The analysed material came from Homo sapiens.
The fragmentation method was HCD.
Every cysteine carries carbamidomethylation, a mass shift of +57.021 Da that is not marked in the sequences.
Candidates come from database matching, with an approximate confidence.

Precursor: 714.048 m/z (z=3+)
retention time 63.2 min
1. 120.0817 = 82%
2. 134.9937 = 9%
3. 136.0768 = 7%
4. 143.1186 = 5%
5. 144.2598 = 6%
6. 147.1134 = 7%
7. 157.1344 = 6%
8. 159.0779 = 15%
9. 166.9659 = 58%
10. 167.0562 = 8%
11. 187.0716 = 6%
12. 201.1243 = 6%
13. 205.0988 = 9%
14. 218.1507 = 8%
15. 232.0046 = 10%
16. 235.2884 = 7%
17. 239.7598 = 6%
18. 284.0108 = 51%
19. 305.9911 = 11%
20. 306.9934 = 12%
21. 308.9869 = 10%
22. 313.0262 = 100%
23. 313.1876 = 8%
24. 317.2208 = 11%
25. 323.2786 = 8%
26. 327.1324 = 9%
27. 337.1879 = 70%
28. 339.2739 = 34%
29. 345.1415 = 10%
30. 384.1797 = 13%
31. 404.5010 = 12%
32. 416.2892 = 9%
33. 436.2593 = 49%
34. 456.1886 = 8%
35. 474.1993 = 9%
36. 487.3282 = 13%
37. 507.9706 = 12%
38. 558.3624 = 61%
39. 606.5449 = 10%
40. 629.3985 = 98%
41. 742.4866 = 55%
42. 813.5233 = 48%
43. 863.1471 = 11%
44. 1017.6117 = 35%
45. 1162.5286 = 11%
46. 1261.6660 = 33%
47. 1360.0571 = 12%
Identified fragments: 120.0817: immonium F, 147.1134: y(1), 159.0779: a(2), 187.0716: b(2), 201.1243: y(2)-NH3, 205.0988: FG internal, 218.1507: y(2), 313.1876: AAAV internal, 317.2208: y(3), 327.1324: b(4)-H2O, 345.1415: b(4), 416.2892: y(4), 474.1993: b(5)-H2O, 487.3282: y(5), 558.3624: y(6), 629.3985: y(7), 742.4866: y(8), 813.5233: y(9), 1017.6117: y(11), 1162.5286: b(13)-H2O
Best match: DAGTFGTM[Oxidation]GVGLGFAIAAAVVAK (high, 99%)
Modified residues: oxidation on M8
Matched intensity: 47%
Protein match: 2-hydroxyacyl-CoA lyase 1 (HACL1, Q9UJ83)
Residues: 419-441
Protein's organism: Homo sapiens